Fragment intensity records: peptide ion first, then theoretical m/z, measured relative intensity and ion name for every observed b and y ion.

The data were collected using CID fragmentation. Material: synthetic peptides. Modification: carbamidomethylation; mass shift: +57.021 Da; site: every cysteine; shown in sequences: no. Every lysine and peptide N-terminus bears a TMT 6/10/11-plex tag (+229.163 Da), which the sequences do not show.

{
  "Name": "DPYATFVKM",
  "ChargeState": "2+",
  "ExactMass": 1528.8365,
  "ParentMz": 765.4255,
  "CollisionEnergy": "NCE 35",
  "peak_list": [[345.20, 66, "b1"], [442.25, 3, "b2"], [507.32, 18, "y2"], [593.33, 3, "y8^2"], [605.31, 9, "b3"], [606.38, 16, "y3"], [676.35, 21, "b4"], [690.90, 57, "b8^2"], [753.45, 12, "y4"], [777.40, 5, "b5"], [854.50, 22, "y5"], [924.47, 11, "b6"], [925.54, 14, "y6"], [1023.53, 13, "b7"], [1088.60, 5, "y7"], [1185.65, 100, "y8"]]
}

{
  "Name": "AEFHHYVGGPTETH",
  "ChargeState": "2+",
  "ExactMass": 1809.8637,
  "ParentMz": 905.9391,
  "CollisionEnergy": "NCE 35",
  "peak_list": [[257.12, 3, "y2"], [301.21, 3, "b1"], [386.17, 5, "y3"], [430.25, 11, "b2"], [480.72, 5, "y9^2"], [549.25, 11, "y10^2"], [557.29, 10, "b7^2"], [577.32, 15, "b3"], [584.27, 15, "y5"], [585.80, 7, "b8^2"], [614.31, 15, "b9^2"], [641.29, 13, "y6"], [691.32, 5, "y12^2"], [698.31, 71, "y7"], [713.36, 10, "b11^2"], [714.38, 54, "b4"], [755.84, 5, "y13^2"], [777.88, 90, "b12^2"], [797.38, 44, "y8"], [828.40, 52, "b13^2"], [851.44, 57, "b5"], [960.44, 30, "y9"], [1014.50, 100, "b6"], [1097.50, 39, "y10"], [1113.57, 75, "b7"], [1170.59, 36, "b8"], [1227.61, 30, "b9"], [1234.56, 11, "y11"], [1324.66, 2, "b10"], [1381.63, 11, "y12"], [1554.75, 15, "b12"], [1655.80, 5, "b13"]]
}

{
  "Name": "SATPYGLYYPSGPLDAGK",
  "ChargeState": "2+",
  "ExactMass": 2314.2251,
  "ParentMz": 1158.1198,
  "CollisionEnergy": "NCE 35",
  "peak_list": [[376.28, 4, "y1"], [388.24, 9, "b2"], [433.30, 7, "y2"], [489.29, 26, "b3"], [504.33, 45, "y3"], [617.34, 1, "y10^2"], [619.36, 7, "y4"], [732.45, 1, "y5"], [749.40, 9, "b5"], [806.42, 15, "b6"], [829.50, 13, "y6"], [886.52, 16, "y7"], [913.98, 3, "y15^2"], [919.51, 28, "b7"], [973.55, 10, "y8"], [1070.60, 100, "y9"], [1082.57, 40, "b8"], [1233.67, 22, "y10"], [1245.64, 49, "b9"], [1396.73, 14, "y11"], [1429.72, 3, "b11"], [1486.74, 3, "b12"], [1509.82, 3, "y12"], [1566.84, 5, "y13"], [1811.91, 5, "b15"], [1826.95, 6, "y15"]]
}

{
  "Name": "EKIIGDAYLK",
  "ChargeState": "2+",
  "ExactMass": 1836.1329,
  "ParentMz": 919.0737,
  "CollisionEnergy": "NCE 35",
  "peak_list": [[359.21, 3, "b1"], [376.28, 21, "y1"], [489.36, 14, "y2"], [557.85, 9, "b6^2"], [593.37, 6, "b7^2"], [652.42, 8, "y3"], [674.90, 8, "b8^2"], [716.47, 23, "b2"], [723.46, 100, "y4"], [731.44, 4, "b9^2"], [739.97, 33, "y9^2"], [829.55, 25, "b3"], [838.49, 6, "y5"], [895.51, 24, "y6"], [942.64, 18, "b4"], [999.66, 6, "b5"], [1008.59, 19, "y7"], [1114.69, 100, "b6"], [1121.68, 11, "y8"], [1185.72, 8, "b7"], [1348.79, 13, "b8"], [1461.87, 13, "b9"], [1478.93, 4, "y9"]]
}

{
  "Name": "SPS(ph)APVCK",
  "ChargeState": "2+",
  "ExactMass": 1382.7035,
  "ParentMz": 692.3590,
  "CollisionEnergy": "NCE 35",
  "peak_list": [[317.20, 41, "b1"], [366.72, 3, "y4^2"], [376.28, 31, "y1"], [402.24, 3, "y5^2"], [414.26, 14, "b2"], [485.74, 6, "y6^2"], [534.26, 9, "y7^2"], [536.31, 14, "y2"], [581.25, 10, "b3"], [635.37, 34, "y3"], [652.29, 100, "b4"], [732.43, 57, "y4"], [749.34, 3, "b5"], [803.46, 62, "y5"], [848.41, 4, "b6"], [970.46, 46, "y6"], [1008.44, 7, "b7"], [1067.52, 23, "y7"]]
}